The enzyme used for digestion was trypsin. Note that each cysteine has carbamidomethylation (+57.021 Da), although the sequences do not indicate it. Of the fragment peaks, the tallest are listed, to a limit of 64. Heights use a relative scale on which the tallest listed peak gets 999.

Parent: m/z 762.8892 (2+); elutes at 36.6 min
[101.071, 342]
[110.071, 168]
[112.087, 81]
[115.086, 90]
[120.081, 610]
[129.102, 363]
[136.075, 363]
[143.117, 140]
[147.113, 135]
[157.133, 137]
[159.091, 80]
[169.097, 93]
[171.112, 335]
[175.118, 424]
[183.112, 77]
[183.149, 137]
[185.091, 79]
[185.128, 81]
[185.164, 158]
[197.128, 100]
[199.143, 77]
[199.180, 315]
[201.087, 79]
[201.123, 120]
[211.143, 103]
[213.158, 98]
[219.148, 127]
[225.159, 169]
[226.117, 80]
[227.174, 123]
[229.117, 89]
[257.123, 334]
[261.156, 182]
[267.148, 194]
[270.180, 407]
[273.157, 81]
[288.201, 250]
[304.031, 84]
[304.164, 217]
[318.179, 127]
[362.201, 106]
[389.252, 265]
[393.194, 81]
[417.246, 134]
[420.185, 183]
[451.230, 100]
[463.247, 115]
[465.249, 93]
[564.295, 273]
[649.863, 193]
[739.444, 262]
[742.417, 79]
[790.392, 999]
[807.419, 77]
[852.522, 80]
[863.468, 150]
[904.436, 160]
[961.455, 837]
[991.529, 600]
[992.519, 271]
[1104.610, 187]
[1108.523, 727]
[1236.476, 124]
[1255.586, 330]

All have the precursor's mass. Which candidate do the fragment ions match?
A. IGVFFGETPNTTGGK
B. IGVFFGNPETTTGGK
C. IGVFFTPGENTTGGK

The answer is B. Series b and y, matched ions: 11 for A, 13 for B and 10 for C.

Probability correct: 99%
Assigned peaks: y1 at 147.11; y3 at 261.16; y4 at 362.20; y5 at 463.25; y6 at 564.30; y8 at 790.39; y9 at 904.44; y10 at 961.46; y11 at 1108.52; y12 at 1255.59; b2 at 171.11; b3 at 270.18; b4 at 417.25; y1-H2O at 129.10; a2 at 143.12; a4 at 389.25; int. GVF at 304.16; int. GVFF at 451.23; imm. F at 120.08
Likely co-fragmented peptide: GAQYIGAGYGIANIR [z=2] - y1 at 175.12; b3 at 257.12; y2 at 288.20; b4 at 420.19; y8 at 863.47; y10 at 991.53; y11 at 1104.61